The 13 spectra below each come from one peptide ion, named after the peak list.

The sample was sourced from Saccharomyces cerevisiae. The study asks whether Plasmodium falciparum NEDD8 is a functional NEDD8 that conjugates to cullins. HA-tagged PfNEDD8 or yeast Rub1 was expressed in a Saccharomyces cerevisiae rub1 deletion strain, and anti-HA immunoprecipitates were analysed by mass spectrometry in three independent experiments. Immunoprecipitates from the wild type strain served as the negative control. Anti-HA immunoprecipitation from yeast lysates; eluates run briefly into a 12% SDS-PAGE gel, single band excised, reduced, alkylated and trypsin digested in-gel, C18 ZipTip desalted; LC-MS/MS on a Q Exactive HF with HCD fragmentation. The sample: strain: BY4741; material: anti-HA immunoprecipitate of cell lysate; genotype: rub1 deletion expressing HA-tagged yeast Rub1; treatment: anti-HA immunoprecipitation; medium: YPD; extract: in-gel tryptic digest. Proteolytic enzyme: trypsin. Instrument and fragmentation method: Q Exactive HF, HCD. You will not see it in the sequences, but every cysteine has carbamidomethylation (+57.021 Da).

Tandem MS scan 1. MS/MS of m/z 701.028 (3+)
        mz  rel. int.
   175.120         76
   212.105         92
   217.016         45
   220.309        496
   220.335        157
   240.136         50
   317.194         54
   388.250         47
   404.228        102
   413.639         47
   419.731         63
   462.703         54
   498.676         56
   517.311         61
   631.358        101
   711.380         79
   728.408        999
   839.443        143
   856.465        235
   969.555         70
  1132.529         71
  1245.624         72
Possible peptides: {"KQKENENSSSIQPNLSAAR": "90%"}
Protein's organism: Saccharomyces cerevisiae
Measured neutral mass: 2100.062 Da
Assignments: 175.12 y1, 212.11 internal PN, 240.14 b2-NH3, 317.19 y3, 404.23 y4, 419.73 y8-H2O^2, 517.31 y5, 631.36 y6, 711.38 y7-NH3, 728.41 y7, 839.44 y8-NH3, 856.47 y8, 969.56 y9, 1132.53 b10, 1245.62 b11

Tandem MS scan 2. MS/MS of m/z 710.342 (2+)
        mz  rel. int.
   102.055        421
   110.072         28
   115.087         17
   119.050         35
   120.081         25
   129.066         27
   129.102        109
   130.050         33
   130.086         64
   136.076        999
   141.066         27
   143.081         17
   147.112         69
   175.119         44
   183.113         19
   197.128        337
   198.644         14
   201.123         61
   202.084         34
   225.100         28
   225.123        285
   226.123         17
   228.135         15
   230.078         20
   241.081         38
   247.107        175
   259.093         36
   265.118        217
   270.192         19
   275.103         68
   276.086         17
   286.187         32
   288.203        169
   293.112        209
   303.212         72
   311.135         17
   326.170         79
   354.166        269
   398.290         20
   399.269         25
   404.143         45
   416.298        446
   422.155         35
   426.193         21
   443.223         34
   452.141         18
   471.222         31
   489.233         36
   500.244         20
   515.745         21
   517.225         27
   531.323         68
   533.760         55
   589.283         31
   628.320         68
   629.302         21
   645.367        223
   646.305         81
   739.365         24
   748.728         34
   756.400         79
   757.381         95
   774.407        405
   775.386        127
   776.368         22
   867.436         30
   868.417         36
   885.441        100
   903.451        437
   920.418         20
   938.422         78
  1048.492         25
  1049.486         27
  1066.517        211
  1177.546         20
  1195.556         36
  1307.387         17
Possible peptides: {"(-17.03)-QLEYEENDLRK": "99%"}
Protein's organism: Saccharomyces cerevisiae
Measured neutral mass: 1418.669 Da
Assignments: 102.06 immonium E, 129.10 y1-H2O, 130.09 y1-NH3, 136.08 immonium Y, 147.11 y1, 197.13 a2, 202.08 internal ND-CO, 225.12 b2, 230.08 internal ND, 241.08 internal EE-H2O, 259.09 internal EE, 265.12 internal EY-CO, 270.19 internal LR, 275.10 internal EY-H2O, 286.19 y2-NH3, 293.11 internal EY, 303.21 y2, 326.17 a3, 354.17 b3, 399.27 y3-NH3, 404.14 internal EYE-H2O, 416.30 y3, 422.16 internal EYE, 443.22 y7-H2O^2, 489.23 a4, 517.23 b4, 531.32 y4, 533.76 y8^2, 589.28 y9-H2O^2, 645.37 y5, 646.31 y10-NH3^2, 756.40 y6-H2O, 757.38 y6-NH3, 774.41 y6, 885.44 y7-H2O, 903.45 y7, 1049.49 y8-NH3, 1066.52 y8, 1177.55 y9-H2O, 1195.56 y9

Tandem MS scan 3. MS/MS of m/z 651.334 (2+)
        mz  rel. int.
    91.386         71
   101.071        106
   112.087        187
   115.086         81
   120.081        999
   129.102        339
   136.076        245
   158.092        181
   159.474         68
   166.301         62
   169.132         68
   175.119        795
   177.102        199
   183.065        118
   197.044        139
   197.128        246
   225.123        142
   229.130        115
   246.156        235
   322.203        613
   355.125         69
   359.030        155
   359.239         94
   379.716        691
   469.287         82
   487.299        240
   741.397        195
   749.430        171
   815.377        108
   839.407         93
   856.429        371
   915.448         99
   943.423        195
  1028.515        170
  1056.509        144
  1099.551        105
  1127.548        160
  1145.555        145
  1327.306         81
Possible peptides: {"(-17.03)-QLGFDDRQIAR": "99%"}
Protein's organism: Saccharomyces cerevisiae
Measured neutral mass: 1300.653 Da
Assignments: 101.07 immonium Q, 112.09 immonium R-NH3, 120.08 immonium F, 158.09 y1-NH3, 175.12 y1, 197.13 a2, 225.12 b2, 229.13 y2-NH3, 246.16 y2, 322.20 y5^2, 359.24 y3, 379.72 y6^2, 469.29 y4-H2O, 487.30 y4, 741.40 y6-NH3, 856.43 y7-NH3, 943.42 b8, 1028.52 a9, 1056.51 b9, 1099.55 a10, 1127.55 b10

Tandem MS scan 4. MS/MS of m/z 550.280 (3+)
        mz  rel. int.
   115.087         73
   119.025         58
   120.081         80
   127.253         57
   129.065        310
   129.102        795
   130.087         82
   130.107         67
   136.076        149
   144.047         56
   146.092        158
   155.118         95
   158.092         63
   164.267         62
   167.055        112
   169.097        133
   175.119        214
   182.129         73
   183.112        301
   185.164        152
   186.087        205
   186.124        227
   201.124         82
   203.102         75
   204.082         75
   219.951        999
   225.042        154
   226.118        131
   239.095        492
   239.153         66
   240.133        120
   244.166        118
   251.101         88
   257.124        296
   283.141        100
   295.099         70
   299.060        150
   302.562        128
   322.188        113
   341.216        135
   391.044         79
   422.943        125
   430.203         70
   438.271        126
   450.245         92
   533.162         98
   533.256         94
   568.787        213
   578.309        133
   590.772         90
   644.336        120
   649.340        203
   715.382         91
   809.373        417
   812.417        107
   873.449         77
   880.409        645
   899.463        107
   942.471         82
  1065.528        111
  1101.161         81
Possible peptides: {"AGQVLDGKACAQQFR": "99%"}
Protein's organism: Saccharomyces cerevisiae
Measured neutral mass: 1647.818 Da
Assignments: 120.08 immonium F, 129.07 b2, 158.09 y1-NH3, 175.12 y1, 257.12 b3, 322.19 y2, 341.22 internal QVL, 450.25 y3, 578.31 y4, 590.77 y10^2, 649.34 y5, 809.37 y6, 880.41 y7, 1065.53 y9

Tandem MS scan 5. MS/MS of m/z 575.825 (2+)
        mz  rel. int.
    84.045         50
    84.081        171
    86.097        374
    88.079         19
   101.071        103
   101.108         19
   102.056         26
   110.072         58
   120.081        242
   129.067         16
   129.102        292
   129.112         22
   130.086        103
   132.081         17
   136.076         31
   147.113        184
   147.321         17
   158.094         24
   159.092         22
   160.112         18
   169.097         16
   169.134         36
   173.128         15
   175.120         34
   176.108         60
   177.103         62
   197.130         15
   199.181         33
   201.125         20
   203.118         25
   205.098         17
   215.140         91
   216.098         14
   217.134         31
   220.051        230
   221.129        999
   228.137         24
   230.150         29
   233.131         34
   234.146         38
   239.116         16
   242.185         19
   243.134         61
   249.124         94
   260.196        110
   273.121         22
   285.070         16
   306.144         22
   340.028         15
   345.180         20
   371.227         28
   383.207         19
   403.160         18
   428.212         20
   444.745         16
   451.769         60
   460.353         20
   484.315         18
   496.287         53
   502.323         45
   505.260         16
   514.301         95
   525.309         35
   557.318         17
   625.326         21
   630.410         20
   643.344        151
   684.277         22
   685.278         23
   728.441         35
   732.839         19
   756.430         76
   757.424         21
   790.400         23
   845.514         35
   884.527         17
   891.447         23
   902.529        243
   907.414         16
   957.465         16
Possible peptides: {"TFGGGTKLEIK": "99%"}
Measured neutral mass: 1149.635 Da
Assignments: 84.05 immonium E-H2O, 84.08 immonium K-NH3, 86.10 immonium L/I, 101.11 immonium K, 102.06 immonium E, 120.08 immonium F, 129.10 y1-H2O, 130.09 y1-NH3, 147.11 y1, 177.10 internal FG-CO, 205.10 internal FG, 215.14 internal LE-CO, 216.10 internal GGT, 221.13 a2, 230.15 internal TK, 242.19 y2-H2O, 243.13 internal LE, 249.12 b2, 260.20 y2, 273.12 internal GGGT, 306.14 b3, 371.23 y3-H2O, 451.77 y9^2, 484.32 y4-H2O, 502.32 y4, 525.31 y10^2, 630.41 y5, 845.51 y8, 884.53 y9-H2O, 891.45 b9, 902.53 y9

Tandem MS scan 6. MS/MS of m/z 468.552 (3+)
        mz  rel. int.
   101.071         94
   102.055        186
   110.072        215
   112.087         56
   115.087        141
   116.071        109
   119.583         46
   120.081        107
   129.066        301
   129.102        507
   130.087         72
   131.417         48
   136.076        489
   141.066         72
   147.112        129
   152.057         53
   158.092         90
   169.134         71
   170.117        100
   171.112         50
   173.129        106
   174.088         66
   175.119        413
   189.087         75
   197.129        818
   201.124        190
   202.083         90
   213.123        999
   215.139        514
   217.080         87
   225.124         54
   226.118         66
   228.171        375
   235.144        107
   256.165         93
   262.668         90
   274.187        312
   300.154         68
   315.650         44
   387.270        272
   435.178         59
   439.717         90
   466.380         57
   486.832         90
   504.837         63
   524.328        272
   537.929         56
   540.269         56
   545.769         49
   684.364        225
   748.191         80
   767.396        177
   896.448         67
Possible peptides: {"EINSEM(+15.99)CHIVR": "99%"}
Protein's organism: Saccharomyces cerevisiae
Measured neutral mass: 1402.634 Da
Assignments: 102.06 a1, 110.07 immonium H, 112.09 immonium R-NH3, 158.09 y1-NH3, 175.12 y1, 215.14 a2, 225.12 b2-H2O, 262.67 y4^2, 274.19 y2, 387.27 y3, 524.33 y4, 684.36 y5, 767.40 y6-CH4SO

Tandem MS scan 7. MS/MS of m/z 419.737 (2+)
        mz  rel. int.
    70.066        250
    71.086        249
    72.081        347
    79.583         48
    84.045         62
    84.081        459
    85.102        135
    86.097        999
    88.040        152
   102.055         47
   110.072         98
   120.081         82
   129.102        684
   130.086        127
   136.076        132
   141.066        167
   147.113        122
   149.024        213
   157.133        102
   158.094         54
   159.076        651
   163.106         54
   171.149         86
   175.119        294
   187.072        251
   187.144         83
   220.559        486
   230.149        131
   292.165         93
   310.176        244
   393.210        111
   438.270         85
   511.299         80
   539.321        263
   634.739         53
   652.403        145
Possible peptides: {"DALTKYK": "99%"}
Measured neutral mass: 837.459 Da
Assignments: 84.08 immonium K-NH3, 86.10 immonium L/I, 88.04 a1, 129.10 y1-H2O, 130.09 y1-NH3, 136.08 immonium Y, 147.11 y1, 159.08 a2, 187.07 b2, 230.15 internal TK, 292.17 y2-H2O, 310.18 y2, 393.21 internal TKY, 438.27 y3, 539.32 y4, 652.40 y5

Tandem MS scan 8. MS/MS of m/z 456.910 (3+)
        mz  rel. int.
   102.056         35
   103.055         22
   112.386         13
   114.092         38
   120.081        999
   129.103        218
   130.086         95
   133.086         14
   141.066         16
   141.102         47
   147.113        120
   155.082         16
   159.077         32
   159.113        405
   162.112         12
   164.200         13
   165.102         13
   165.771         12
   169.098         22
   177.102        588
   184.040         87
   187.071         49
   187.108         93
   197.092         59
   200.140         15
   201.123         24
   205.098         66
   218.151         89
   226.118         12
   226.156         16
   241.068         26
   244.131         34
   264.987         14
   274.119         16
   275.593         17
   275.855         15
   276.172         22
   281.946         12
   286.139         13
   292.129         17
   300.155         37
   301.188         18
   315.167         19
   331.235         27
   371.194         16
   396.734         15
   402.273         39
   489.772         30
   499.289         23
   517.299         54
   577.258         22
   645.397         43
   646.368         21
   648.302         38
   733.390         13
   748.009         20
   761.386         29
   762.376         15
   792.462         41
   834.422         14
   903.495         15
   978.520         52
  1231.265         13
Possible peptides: {"GFSVGEFKDALAK": "99%"}
Protein's organism: Saccharomyces cerevisiae
Measured neutral mass: 1367.708 Da
Assignments: 102.06 immonium E, 120.08 immonium F, 129.10 y1-H2O, 130.09 y1-NH3, 147.11 y1, 159.08 internal GE-CO, 159.11 internal SV-CO, 169.10 internal SV-H2O, 177.10 a2, 187.07 internal GE, 187.11 internal SV, 200.14 y2-H2O, 201.12 y2-NH3, 205.10 b2, 218.15 y2, 244.13 internal KD, 274.12 b3-H2O, 276.17 internal FK, 286.14 internal VGE, 292.13 b3, 300.16 internal DAL, 315.17 internal KDA, 331.24 y3, 371.19 internal DALA, 396.73 y7^2, 402.27 y4, 489.77 y9^2, 499.29 y5-H2O, 517.30 y5, 577.26 b6, 645.40 y6, 792.46 y7, 834.42 b8-H2O, 903.50 y8-H2O, 978.52 y9

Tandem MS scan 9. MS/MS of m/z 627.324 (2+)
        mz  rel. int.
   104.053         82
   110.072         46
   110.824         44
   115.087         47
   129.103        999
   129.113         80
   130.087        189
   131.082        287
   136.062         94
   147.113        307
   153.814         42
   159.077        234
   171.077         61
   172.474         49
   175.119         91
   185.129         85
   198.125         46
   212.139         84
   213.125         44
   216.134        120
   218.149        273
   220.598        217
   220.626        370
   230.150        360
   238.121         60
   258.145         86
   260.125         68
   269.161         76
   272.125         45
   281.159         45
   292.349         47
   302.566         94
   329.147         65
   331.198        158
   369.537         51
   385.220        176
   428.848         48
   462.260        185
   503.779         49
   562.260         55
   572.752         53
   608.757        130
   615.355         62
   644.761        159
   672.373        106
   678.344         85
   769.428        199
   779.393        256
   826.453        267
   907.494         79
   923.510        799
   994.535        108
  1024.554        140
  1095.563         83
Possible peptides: {"SATSKTSEMLAK": "99%"}
Protein's organism: Saccharomyces cerevisiae
Measured neutral mass: 1252.633 Da
Assignments: 104.05 immonium M, 129.10 y1-H2O, 130.09 y1-NH3, 131.08 a2, 147.11 y1, 159.08 b2, 218.15 y2, 260.13 b3, 329.15 b4-H2O, 678.34 y6, 779.39 y7, 907.49 y8, 994.54 y9, 1095.56 y10

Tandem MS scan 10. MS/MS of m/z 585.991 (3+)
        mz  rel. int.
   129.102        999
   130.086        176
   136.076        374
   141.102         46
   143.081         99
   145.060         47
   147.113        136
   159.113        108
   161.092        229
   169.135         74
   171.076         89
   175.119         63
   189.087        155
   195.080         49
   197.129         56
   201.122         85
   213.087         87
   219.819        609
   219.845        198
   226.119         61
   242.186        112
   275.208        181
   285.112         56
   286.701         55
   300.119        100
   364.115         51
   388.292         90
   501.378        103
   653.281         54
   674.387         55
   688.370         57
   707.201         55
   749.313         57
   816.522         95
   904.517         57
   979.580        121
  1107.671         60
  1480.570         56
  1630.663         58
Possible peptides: {"TSEM(+15.99)LAKYSDILLKK": "99%"}
Protein's organism: Saccharomyces cerevisiae
Measured neutral mass: 1754.951 Da
Assignments: 129.10 y1-H2O, 130.09 y1-NH3, 136.08 immonium Y, 147.11 y1, 161.09 a2, 171.08 b2-H2O, 189.09 b2, 275.21 y2, 300.12 b3-H2O, 364.12 internal SEM(+15.99), 388.29 y3, 501.38 y4, 816.52 y7, 979.58 y8, 1107.67 y9

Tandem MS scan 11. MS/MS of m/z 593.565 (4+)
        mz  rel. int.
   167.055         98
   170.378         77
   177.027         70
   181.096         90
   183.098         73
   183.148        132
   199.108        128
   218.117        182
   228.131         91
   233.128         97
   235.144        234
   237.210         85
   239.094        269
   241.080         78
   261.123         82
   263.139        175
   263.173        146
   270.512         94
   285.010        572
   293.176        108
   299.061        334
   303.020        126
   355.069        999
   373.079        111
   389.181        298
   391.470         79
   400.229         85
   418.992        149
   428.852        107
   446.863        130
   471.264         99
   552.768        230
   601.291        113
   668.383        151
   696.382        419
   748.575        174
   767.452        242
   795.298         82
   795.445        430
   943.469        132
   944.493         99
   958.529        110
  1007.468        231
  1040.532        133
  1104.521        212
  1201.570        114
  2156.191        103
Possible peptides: {"GSVRAPQVYVLPPPEEEM(+15.99)TKK": "90%"}
Measured neutral mass: 2370.231 Da
Assignments: 218.12 y5^3, 400.23 b4, 471.26 b5, 552.77 y9^2, 601.29 y10^2, 668.38 a7, 696.38 b7, 767.45 a8, 795.45 b8, 943.47 y8-CH4SO, 1007.47 y8, 1040.53 b10-NH3, 1104.52 y9, 1201.57 y10

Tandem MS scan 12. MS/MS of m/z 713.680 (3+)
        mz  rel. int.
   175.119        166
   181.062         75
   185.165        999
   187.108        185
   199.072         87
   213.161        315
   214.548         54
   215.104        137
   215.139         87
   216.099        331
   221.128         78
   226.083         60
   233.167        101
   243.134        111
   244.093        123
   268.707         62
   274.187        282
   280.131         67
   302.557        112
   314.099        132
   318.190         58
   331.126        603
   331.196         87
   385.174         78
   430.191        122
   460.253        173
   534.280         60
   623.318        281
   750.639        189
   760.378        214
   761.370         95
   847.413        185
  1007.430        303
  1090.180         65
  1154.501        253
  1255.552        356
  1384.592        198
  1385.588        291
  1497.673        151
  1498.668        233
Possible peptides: {"IVSQDVLETFCSHYGEVR": "99%"}
Protein's organism: Saccharomyces cerevisiae
Measured neutral mass: 2138.018 Da
Assignments: 175.12 y1, 185.17 a2, 187.11 internal VS, 213.16 b2, 215.10 internal DV, 215.14 internal LE-CO, 216.10 internal SQ, 243.13 internal LE, 244.09 internal QD, 274.19 y2, 331.13 internal SQD, 430.19 internal VSQD, 460.25 y4, 623.32 y5, 760.38 y6, 847.41 y7, 1007.43 y8, 1154.50 y9, 1255.55 y10, 1384.59 y11, 1385.59 y11+i, 1497.67 y12, 1498.67 y12+i

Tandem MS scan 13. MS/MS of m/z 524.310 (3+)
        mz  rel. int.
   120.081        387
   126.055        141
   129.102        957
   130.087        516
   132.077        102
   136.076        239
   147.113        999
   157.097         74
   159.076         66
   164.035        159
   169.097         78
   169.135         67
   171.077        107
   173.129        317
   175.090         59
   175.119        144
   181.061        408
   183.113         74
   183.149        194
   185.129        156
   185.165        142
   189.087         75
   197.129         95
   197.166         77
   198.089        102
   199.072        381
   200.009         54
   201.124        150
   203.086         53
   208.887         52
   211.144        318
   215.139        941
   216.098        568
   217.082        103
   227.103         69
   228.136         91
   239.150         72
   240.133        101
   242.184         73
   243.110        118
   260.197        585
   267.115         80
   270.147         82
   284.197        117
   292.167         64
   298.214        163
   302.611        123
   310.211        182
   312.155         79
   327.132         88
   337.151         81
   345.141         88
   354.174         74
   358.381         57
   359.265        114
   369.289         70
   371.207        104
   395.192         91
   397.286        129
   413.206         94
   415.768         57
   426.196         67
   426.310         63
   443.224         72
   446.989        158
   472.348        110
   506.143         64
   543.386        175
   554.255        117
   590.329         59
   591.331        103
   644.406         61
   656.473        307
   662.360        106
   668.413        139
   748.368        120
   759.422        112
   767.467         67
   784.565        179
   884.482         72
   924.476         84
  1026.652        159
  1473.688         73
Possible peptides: {"SQESINQKLALVIK": "99%"}
Protein's organism: Saccharomyces cerevisiae
Measured neutral mass: 1569.908 Da
Assignments: 129.10 y1-H2O, 130.09 y1-NH3, 147.11 y1, 198.09 b2-H2O, 199.07 b2-NH3, 216.10 b2, 260.20 y2, 284.20 internal ALV, 298.21 internal LAL, 327.13 b3-H2O, 345.14 b3, 359.27 y3, 426.31 internal KLAL, 443.22 internal SINQ, 472.35 y4, 543.39 y5, 656.47 y6, 784.57 y7